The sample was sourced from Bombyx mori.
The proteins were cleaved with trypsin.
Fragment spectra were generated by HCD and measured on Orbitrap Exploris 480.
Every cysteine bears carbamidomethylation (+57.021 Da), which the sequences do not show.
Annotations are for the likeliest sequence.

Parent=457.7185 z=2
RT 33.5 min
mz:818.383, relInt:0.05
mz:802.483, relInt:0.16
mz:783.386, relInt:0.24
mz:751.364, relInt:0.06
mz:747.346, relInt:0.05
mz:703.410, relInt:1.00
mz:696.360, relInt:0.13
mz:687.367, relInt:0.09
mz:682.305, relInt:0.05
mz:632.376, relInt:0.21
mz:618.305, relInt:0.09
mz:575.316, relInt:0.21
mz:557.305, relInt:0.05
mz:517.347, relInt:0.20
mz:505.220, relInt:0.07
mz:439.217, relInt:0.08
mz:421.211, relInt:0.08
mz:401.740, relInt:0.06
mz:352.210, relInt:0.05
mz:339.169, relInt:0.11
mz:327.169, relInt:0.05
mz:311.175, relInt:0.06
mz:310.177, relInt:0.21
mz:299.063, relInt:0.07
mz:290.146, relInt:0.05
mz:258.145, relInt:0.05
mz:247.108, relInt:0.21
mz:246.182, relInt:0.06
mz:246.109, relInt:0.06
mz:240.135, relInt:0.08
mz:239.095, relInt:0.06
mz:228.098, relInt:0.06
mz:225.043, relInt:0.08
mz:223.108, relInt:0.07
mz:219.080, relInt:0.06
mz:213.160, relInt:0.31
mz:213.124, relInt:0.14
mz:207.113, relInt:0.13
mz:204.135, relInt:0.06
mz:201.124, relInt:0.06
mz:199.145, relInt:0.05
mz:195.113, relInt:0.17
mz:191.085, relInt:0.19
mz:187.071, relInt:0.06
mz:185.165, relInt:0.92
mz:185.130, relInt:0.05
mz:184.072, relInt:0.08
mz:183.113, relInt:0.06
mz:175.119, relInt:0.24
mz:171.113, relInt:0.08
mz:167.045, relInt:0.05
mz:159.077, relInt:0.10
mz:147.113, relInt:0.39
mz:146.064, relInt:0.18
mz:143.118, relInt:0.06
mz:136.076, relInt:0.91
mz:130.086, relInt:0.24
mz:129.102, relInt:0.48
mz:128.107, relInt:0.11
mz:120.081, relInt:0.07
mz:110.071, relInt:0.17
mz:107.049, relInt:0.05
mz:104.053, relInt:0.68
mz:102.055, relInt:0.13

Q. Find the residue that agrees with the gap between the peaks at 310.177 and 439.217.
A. gap=129.040; residue=glutamate (E); residue mass=129.043

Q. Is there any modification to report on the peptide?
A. No modifications to list.

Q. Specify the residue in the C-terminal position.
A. Lysine (K)

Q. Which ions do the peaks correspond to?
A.
- y1 +K, 147.11
- y2 +Y, 310.18
- y3 +E, 439.22
- y6 +GTV, 696.36
- y7 +S, 783.39
- b2 +MS, 219.08
- y1-H2O, 129.10
- y1-NH3, 130.09
- y3-H2O, 421.21
- a2, 191.09
- internal SGT-H2O, 228.10
- internal GTV-H2O, 240.14
- internal SGT, 246.11
- internal GTV, 258.15
- immonium E, 102.06
- immonium M, 104.05
- immonium Y, 136.08

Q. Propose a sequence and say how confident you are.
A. MSGTVEYK, probability 0.95

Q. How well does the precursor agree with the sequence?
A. Calculated m/z: 457.7180; error: +1.0 ppm.

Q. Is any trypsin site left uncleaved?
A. Missed cleavages: none.

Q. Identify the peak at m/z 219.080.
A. m/z 219.080 represents b2, namely the first 2 residues (MS), charge 1+.

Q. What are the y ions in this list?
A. y1, y2, y3, y6 and y7.